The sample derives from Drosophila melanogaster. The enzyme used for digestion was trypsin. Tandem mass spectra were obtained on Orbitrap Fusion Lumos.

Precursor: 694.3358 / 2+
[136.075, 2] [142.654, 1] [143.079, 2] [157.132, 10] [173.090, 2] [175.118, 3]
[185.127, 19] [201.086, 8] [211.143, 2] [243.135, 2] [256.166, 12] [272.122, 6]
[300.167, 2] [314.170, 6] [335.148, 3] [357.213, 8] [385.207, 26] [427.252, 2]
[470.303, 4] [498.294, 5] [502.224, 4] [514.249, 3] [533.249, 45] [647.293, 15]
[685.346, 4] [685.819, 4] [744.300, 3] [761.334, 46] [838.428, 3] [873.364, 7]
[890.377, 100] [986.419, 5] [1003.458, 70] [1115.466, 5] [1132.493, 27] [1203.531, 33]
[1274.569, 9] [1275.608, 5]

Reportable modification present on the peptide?
Yes. Modification(s): carbamidomethylation on C11.

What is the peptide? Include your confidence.
LAAEIENNPTC[Carbamidomethyl]R - 99%

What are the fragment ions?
[(175.118, "y1"), (335.148, "y2"), (533.249, "y4"), (647.293, "y5"), (761.334, "y6"), (890.377, "y7"), (1003.458, "y8"), (1132.493, "y9"), (1203.531, "y10"), (1274.569, "y11"), (185.127, "b2"), (256.166, "b3"), (385.207, "b4"), (498.294, "b5"), (744.300, "y6-NH3"), (873.364, "y7-NH3"), (986.419, "y8-NH3"), (1115.466, "y9-NH3"), (157.132, "a2"), (357.213, "a4"), (685.819, "precursor-NH3++"), (143.079, "AA internal"), (173.090, "AE-CO internal"), (201.086, "AE internal"), (243.135, "EI internal"), (272.122, "AAE internal"), (314.170, "AEI internal")]

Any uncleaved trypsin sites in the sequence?
No missed sites.